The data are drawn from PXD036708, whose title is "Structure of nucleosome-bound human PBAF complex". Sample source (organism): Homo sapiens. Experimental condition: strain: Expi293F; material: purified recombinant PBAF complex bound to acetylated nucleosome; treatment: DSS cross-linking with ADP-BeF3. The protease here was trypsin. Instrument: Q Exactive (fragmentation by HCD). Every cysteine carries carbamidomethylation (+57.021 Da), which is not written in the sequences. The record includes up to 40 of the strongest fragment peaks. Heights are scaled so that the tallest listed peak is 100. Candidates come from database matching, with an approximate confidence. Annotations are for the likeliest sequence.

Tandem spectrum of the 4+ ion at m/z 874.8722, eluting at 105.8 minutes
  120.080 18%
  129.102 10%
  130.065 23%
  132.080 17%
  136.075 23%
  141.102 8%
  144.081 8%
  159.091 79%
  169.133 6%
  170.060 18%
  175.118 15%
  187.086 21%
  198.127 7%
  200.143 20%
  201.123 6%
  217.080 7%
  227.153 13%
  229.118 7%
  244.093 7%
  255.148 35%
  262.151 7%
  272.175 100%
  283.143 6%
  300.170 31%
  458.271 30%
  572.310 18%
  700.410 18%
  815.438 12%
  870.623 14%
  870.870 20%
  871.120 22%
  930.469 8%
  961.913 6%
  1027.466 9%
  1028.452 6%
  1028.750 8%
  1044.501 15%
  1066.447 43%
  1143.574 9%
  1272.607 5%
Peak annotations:
  120.08 imm. F
  136.08 imm. Y
  159.09 imm. W
  175.12 y1
  201.12 internal LD-CO
  217.08 internal DT
  229.12 internal LD
  244.09 internal NE
  262.15 y2
  272.18 a2
  300.17 b2
  458.27 y4
  572.31 y5
  700.41 y6
  815.44 y7
  870.62 precursor-NH3⁴⁺
  870.87 precursor-NH3⁴⁺+i
  871.12 precursor-NH3⁴⁺+2i
  930.47 y8
  961.91 y16²⁺
  1027.47 y9-NH3
  1028.75 y25³⁺
  1044.50 y9
  1066.45 y26³⁺
  1143.57 y10
  1272.61 y11
Best candidate: WILDTDTFNEWMNEEDYEVNDDKNPVSR with a sodium ion in place of a proton (+21.982 Da); the site is not settled (40%)